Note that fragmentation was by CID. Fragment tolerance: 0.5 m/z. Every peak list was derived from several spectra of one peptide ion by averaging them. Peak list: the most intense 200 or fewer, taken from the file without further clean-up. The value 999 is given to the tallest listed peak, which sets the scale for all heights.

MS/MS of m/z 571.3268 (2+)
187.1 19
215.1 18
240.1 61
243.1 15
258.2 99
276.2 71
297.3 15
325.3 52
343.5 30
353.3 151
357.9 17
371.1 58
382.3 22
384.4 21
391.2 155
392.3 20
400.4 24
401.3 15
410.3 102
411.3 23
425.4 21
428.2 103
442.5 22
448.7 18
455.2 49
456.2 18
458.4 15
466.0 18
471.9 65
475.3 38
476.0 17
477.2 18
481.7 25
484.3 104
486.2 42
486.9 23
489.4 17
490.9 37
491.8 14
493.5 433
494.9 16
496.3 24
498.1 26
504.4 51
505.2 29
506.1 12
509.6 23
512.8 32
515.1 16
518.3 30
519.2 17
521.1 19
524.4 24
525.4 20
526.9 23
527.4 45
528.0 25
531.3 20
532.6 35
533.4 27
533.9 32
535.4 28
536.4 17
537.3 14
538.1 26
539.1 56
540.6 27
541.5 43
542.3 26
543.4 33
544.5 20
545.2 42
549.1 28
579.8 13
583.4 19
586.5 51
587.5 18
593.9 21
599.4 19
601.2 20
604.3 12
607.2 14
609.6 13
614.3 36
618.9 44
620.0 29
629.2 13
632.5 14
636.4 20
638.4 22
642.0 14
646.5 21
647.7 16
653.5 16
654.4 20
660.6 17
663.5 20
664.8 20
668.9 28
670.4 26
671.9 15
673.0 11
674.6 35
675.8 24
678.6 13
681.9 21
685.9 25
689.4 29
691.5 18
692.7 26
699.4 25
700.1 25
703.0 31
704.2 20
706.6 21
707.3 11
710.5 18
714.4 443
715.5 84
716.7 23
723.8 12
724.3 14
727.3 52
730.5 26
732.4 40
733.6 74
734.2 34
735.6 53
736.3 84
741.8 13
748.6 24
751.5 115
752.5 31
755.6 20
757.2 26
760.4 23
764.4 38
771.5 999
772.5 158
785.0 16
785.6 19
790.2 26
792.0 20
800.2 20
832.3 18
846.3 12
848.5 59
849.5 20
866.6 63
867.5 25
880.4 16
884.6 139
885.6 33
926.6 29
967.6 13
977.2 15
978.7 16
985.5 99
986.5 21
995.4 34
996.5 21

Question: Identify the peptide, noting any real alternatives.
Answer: GVTIGPLIDEK [99%]

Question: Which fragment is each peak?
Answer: {"276.2": "y2", "391.2": "y3", "714.4": "y6", "771.5": "y7", "884.6": "y8", "985.5": "y9", "493.5": "y9++", "258.2": "b3", "428.2": "b5", "638.4": "b7", "751.5": "b8", "484.3": "y9-H2O++", "353.3": "b4-H2O", "410.3": "b5-H2O", "848.5": "b9-H2O", "392.3": "y3 isotope", "411.3": "b5-H2O isotope", "715.5": "y6 isotope", "752.5": "b8 isotope", "772.5": "y7 isotope", "849.5": "b9-H2O isotope", "885.6": "y8 isotope", "986.5": "y9 isotope"}

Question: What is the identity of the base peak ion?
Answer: You are looking at y7 at m/z 771.5, which corresponds to the last 7 residues (GPLIDEK), charge 1+.

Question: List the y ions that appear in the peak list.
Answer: y2, y3, y6, y7, y8 and y9.